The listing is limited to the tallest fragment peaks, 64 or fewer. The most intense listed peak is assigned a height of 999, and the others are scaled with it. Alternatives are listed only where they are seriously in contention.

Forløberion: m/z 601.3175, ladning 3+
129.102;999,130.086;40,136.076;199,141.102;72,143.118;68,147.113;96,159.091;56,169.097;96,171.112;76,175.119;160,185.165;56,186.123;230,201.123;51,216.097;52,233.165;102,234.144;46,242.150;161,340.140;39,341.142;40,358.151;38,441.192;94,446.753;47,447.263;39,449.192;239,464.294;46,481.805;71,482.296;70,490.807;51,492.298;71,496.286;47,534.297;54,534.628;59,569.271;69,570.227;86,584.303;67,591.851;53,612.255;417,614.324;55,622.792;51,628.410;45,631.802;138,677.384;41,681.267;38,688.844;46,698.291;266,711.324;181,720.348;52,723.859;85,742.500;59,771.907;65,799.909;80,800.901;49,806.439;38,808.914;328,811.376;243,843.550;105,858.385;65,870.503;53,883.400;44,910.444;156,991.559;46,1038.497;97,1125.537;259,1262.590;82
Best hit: GKGIALHSQVIQEYCR
Reliability: confident, 99%
Mods: none
Explained intensity: 45%
Bond coverage: 11 of 15
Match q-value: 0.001
Organism: Ectocarpus siliculosus
Order taken from the database: G1-K2, G3-I4, A5-L6, Y14-C15
Peak annotations: 175.12 y1, 441.19 y3, 570.23 y4, 698.29 y5, 811.38 y6, 910.44 y7, 1038.50 y8, 1125.54 y9, 1262.59 y10, 631.80 y10++, 723.86 y12++, 808.91 y14++, 186.12 b2, 446.75 b9++, 991.56 b10, 496.29 b10++, 681.27 y5-NH3, 622.79 y10-H2O++, 799.91 y14-H2O++, 169.10 b2-NH3, 143.12 int. GI-CO, 171.11 int. GI, 216.10 int. SQ, 242.15 int. IQ, 136.08 Imm-Y

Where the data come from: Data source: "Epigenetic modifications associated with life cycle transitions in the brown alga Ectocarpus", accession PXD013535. The specimen is from Ectocarpus siliculosus. Experimental condition: strain: Ec32; material: histones from isolated nuclei; extract: acid-extracted histones, SDS-PAGE gel band, protease digest. The proteins underwent trypsin digestion. How were the spectra acquired? On Q Exactive HF-X, using HCD.